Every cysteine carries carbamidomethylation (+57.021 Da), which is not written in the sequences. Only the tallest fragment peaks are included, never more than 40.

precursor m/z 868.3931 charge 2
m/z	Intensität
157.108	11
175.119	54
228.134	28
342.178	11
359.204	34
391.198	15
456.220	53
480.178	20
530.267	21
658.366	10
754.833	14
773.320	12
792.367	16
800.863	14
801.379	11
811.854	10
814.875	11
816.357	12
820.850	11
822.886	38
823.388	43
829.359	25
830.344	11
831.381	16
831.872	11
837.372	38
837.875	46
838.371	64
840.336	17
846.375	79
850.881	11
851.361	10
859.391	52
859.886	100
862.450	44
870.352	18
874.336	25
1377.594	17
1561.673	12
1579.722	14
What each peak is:
m/z 157.108: y1-H2O
m/z 175.119: y1
m/z 228.134: b2
m/z 342.178: y3-NH3
m/z 359.204: y3
m/z 391.198: b3
m/z 456.220: y4-NH3
m/z 530.267: y5
m/z 658.366: y6
m/z 754.833: y13++
m/z 811.854: y14++
m/z 859.391: parent-H2O++
m/z 859.886: parent-NH3++
m/z 862.450: y8
m/z 874.336: b7
m/z 1377.594: b12
m/z 1561.673: b14
Best match: INYACTEGFKGNPSR, carrying a sodium ion in place of a proton (+21.982 Da) at an undetermined site (90%)
Taxon: Dicentrarchus labrax
Neutral mass: 1734.772 Da

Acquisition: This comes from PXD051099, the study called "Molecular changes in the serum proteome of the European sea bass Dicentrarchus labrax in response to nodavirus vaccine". The sample material stems from Dicentrarchus labrax. Enzyme used for proteolysis: trypsin. The data come from Orbitrap Exploris 480.